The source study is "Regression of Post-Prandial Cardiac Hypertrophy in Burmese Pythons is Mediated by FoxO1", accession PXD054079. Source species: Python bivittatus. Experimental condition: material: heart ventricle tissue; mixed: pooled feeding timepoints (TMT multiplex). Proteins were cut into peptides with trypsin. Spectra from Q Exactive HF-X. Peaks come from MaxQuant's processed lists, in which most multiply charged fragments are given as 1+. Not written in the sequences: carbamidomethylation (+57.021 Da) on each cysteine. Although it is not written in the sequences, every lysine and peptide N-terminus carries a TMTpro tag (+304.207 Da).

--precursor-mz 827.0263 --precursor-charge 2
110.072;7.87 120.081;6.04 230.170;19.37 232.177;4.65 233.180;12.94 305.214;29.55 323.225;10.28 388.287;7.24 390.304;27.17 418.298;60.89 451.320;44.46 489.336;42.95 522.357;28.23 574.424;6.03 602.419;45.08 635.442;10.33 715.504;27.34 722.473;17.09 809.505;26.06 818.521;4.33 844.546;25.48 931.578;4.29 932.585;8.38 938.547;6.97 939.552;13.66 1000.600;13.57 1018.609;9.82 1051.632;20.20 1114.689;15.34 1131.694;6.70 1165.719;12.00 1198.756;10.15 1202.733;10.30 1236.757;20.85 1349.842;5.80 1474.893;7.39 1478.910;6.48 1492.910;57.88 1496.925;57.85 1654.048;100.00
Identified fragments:
418.298 → b1
602.419 → b3
451.320 → y1
489.336 → b2
305.214 → whole tag
522.357 → y2
715.504 → b4
390.304 → a1
809.505 → y5
844.546 → b5
1051.632 → y7
722.473 → y4
1000.600 → b7-H2O
635.442 → y3
1202.733 → b9
1018.609 → b7
938.547 → y6
1131.694 → b8
574.424 → a3
931.578 → b6
Putative peptide: IALLESSLAK - very high
Precursor mass error: +0.7 ppm
Share of listed intensity explained: 54%
Bonds covered: 9 of 9
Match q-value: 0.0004
From protein: Lysosome membrane protein 2 (SCARB2, A0A9F2WLS3)
Protein positions: 403-412
Species: Python bivittatus
Order not shown by the fragments: none